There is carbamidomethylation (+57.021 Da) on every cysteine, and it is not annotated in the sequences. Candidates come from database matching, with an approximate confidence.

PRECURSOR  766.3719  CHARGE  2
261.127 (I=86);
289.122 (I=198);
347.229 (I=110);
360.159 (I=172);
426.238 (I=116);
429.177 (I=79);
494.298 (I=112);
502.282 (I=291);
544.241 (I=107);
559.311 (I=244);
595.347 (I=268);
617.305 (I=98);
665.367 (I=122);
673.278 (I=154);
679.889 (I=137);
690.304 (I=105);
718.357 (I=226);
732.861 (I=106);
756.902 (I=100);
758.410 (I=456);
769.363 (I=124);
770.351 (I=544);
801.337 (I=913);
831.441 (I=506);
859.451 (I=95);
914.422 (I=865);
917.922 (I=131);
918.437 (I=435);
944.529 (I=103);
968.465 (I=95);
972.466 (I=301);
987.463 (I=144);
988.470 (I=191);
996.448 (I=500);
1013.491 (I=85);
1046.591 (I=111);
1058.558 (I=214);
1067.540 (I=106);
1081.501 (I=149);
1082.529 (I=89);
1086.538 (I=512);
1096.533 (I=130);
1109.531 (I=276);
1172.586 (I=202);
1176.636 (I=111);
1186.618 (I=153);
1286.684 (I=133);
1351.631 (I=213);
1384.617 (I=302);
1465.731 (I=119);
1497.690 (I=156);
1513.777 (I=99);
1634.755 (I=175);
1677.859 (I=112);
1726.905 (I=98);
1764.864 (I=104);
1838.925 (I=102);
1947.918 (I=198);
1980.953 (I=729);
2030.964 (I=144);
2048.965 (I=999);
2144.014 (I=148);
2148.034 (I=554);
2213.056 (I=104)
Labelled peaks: {"a2": 261.127, "b2": 289.122, "b3": 360.159, "b4-H2O": 429.177, "y8": 972.466, "y9-H2O": 1067.540, "y10": 1172.586}
Suggested sequence: (fo)-M(ox)IASLGVDEYYVK
Confidence in the match: 0.35
Competing matches: other - 0.65
Neutral mass: 1530.729 Da

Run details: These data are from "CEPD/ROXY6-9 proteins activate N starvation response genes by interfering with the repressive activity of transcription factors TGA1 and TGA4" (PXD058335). organism=Arabidopsis thaliana. Sample conditions: strain: Col-0; material: root; treatment: biotin 150 µM, 1 h; extract: streptavidin pull-down of biotinylated proteins. Proteolytic enzyme: trypsin. Spectra from Q Exactive HF. Fragment m/z values are singly charged equivalents where a charge could be assigned, and as recorded otherwise.